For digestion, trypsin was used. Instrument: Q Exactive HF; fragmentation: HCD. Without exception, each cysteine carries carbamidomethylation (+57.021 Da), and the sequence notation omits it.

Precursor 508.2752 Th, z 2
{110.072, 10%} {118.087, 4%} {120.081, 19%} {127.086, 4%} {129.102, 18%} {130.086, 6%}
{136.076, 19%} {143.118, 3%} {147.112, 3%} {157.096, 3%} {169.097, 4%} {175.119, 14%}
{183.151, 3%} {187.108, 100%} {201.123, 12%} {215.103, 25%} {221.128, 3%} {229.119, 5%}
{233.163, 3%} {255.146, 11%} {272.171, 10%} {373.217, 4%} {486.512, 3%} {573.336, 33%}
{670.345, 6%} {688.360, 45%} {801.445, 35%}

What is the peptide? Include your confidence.
DVLDSLTPR (confident)

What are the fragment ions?
175.119 [y1], 187.108 [a2], 201.123 [internal SL], 215.103 [b2], 229.119 [internal LD], 255.146 [y2-NH3], 272.171 [y2], 373.217 [y3], 573.336 [y5], 670.345 [y6-H2O], 688.360 [y6], 801.445 [y7]

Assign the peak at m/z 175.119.
Peak m/z 175.119 -> y1: the last residue (R), charge 1+.